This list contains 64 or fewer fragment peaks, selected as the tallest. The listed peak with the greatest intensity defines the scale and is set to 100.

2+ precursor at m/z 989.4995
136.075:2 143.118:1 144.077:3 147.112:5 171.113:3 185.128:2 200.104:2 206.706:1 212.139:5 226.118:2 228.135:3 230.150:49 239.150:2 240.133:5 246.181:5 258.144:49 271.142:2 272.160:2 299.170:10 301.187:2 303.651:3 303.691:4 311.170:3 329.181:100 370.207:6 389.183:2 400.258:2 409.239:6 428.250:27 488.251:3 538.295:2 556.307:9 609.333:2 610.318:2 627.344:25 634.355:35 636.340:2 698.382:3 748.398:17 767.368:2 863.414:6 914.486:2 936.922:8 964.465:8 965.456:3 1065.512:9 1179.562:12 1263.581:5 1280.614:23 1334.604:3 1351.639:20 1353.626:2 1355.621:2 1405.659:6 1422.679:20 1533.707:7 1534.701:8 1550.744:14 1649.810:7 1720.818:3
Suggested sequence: (cam)-SIAVQAATNTTDNPQYVK (70%); or none of these (30%)
Labelled peaks:
136.075 2 immonium Y
143.118 1 int. AV-CO
144.077 3 unknown
147.112 5 y(1)
171.113 3 int. AV
185.128 2 int. IA
200.104 2 int. QA
206.706 1 unknown
212.139 5 unknown
226.118 2 int. PQ
228.135 3 int. VQ
230.150 49 a(2)
239.150 2 unknown
240.133 5 b(2)-H2O
246.181 5 y(2)
258.144 49 b(2)
271.142 2 unknown
272.160 2 unknown
299.170 10 int. AVQ
301.187 2 a(3)
303.651 3 unknown
303.691 4 unknown
311.170 3 b(3)-H2O
329.181 100 b(3)
370.207 6 int. AVQA
389.183 2 int. PQY
400.258 2 unknown
409.239 6 y(3)
428.250 27 b(4)
488.251 3 int. PQYV
538.295 2 b(5)-H2O
556.307 9 b(5)
609.333 2 b(6)-H2O
610.318 2 b(6)-NH3
627.344 25 b(6)
634.355 35 y(5)
636.340 2 unknown
698.382 3 b(7)
748.398 17 y(6)
767.368 2 y(14)-NH3(2+)
863.414 6 y(7)
914.486 2 unknown
936.922 8 unknown
964.465 8 y(8)
965.456 3 unknown
1065.512 9 y(9)
1179.562 12 y(10)
1263.581 5 y(11)-NH3
1280.614 23 y(11)
1334.604 3 y(12)-NH3
1351.639 20 y(12)
1353.626 2 unknown
1355.621 2 unknown
1405.659 6 y(13)-NH3
1422.679 20 y(13)
1533.707 7 y(14)-NH3
1534.701 8 y(14)-NH3 isotope
1550.744 14 y(14)
1649.810 7 y(15)
1720.818 3 unknown

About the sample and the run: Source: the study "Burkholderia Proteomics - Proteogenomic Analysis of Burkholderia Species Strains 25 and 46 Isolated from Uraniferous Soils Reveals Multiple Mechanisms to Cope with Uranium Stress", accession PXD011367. Sample organism: Burkholderia sp. H5.7(2011). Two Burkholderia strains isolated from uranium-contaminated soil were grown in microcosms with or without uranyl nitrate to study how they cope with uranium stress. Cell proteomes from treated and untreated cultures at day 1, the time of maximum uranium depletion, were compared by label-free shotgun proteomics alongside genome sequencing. Conditions of this sample: strain: SRS-46; genome: SAMN08567954; material: cells; treatment: uranyl nitrate; dose: 1000 µM uranium; time: 1 day; medium: 4 M medium with 0.04% yeast extract. Cleavage enzyme: trypsin. Instrument = Q Exactive.